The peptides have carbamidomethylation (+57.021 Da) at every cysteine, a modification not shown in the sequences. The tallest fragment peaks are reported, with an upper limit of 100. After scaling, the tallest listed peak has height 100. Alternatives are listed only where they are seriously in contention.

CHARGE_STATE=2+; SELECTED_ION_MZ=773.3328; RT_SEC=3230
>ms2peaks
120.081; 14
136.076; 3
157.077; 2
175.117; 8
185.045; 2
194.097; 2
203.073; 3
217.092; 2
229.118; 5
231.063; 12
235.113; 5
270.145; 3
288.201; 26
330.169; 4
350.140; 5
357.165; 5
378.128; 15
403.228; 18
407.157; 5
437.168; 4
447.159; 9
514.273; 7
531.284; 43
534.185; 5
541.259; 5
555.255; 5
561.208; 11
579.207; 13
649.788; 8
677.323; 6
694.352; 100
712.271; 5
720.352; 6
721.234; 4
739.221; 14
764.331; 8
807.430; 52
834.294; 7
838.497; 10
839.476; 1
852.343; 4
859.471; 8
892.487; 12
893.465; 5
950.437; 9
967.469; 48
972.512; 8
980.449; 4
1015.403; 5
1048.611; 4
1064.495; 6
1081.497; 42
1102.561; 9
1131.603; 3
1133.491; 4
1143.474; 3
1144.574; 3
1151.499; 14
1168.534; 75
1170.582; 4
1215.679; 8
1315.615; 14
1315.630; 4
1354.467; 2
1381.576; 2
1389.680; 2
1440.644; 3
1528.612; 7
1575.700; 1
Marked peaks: y1+ +R (175.117), y2+ +L (288.201), y3+ +D (403.228), y4+ +Q (531.284), y5+ +Y (694.352), y6+ +L (807.430), y7+ +C (967.469), y8+ +N (1081.497), y8++ (541.259), y9+ +S (1168.534), y10+ +F (1315.615), b2+ +DD (231.063), b3+ +F (378.128), b5+ +SN (579.207), b6+ +C (739.221), b7+ +L (852.343), b8+ +Y (1015.403), b9+ +Q (1143.474), y4-NH3+ (514.273), y5-NH3+ (677.323), y7-NH3+ (950.437), y8-NH3+ (1064.495), y9-NH3+ (1151.499), y10-NH3++ (649.788), b4-H2O+ (447.159), b5-H2O+ (561.208), b6-H2O+ (721.234), b7-H2O+ (834.294), a2+ (203.073), a3+ (350.140), precursor-H2O++ (764.331), DL internal (229.118), YQD internal (407.157), Imm-F (120.081), Imm-Y (136.076)
Candidates: {"DDFSNCLYQDLR": "near certain"}
Modifications: only the fixed ones
Chemical formula: C65H96N18O24S
Calculated mass: 1544.6566 Da
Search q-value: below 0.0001

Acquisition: Proteins were digested with trypsin.